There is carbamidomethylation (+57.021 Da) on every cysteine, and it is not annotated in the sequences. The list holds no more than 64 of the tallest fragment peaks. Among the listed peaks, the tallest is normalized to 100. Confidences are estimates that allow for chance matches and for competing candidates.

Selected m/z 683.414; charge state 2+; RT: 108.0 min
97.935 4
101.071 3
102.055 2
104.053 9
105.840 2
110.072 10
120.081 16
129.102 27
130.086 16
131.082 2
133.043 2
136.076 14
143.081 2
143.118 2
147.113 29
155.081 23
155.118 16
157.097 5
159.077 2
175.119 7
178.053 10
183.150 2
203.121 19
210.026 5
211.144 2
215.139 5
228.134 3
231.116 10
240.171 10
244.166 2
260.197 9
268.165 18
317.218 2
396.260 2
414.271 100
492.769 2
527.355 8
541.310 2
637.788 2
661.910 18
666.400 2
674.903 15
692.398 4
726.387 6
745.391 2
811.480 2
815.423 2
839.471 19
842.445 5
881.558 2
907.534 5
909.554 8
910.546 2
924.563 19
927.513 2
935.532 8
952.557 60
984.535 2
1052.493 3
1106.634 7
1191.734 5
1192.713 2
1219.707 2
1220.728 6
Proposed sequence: [Carbamyl]-LLRDQGIIPGIK
ID confidence: fairly confident
Modifications: carbamylation on the N-terminus; Theoretical neutral mass: 1364.8140 Da; Source protein: Fructose-bisphosphate aldolase (NEMVEDRAFT_v1g244812, A7SF13); Residues: 94-105; Order not shown by the fragments: L2-D4, Q5-G6
Fragment annotation: 101.07 immonium Q, 129.10 a1, 130.09 y1-NH3, 147.11 y1, 155.08 int PG, 157.10 b1, 183.15 int IP-CO, 211.14 int IP, 260.20 y2, 268.17 int IPG, 317.22 y3, 396.26 y4-H2O, 414.27 y4, 527.36 y5, 541.31 b4, 674.90 p-NH3++, 726.39 b6, 811.48 a7, 839.47 b7, 924.56 a8, 935.53 b8-NH3, 952.56 b8, 1106.63 b10, 1192.71 y11-NH3, 1219.71 b11

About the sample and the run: Sample from Nematostella vectensis. The protease here was trypsin. Spectra were recorded on Q Exactive using HCD fragmentation.